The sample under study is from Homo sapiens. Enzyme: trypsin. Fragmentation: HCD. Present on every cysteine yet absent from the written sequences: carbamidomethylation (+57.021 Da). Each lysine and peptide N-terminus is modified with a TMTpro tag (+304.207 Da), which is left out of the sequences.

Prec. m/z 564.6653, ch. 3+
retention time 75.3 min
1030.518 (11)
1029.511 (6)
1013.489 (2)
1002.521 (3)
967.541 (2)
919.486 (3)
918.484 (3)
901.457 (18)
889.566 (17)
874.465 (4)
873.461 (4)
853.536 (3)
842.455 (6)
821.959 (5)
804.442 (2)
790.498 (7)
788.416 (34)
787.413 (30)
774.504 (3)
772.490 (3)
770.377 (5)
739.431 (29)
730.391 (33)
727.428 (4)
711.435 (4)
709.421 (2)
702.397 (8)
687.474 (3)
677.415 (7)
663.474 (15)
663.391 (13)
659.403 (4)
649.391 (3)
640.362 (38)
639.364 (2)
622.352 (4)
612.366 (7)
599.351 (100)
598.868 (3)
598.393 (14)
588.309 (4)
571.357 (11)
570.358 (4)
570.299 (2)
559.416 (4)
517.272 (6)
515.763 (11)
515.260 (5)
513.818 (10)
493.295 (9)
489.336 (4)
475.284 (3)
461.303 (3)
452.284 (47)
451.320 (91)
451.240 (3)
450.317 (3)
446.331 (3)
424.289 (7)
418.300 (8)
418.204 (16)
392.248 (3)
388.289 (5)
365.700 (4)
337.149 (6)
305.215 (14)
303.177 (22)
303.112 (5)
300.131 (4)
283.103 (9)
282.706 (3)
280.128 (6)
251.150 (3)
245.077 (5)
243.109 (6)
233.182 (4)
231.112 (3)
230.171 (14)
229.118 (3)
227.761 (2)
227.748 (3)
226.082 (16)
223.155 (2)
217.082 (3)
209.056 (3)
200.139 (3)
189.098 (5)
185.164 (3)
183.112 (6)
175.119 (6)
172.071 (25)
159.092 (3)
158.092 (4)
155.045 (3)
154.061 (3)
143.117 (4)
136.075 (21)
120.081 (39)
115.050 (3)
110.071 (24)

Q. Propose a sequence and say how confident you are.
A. FFMGNQVLK 99%

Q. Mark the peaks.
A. imm F at 120.081, int. GN at 172.071, int. NQ at 243.109, y2²⁺ at 282.706, int. GNQ at 300.131, int. MGN at 303.112, whole tag at 305.215, a1 at 424.289, y1 at 451.320, b1 at 452.284, a2 at 571.357, b2 at 599.351, y3 at 663.474, a3 at 702.397, b3 at 730.391, y4-NH3 at 774.504, b4 at 787.413, a5 at 873.461, a5 isotope at 874.465, b5 at 901.457, b6 at 1029.511
Further peaks fit a co-eluting peptide: STFVLDEFK [z=3] - b2 at 493.295, y2 at 598.393, b3 at 640.362, y3 at 727.428, b4 at 739.431, y4 at 842.455, b6 at 967.541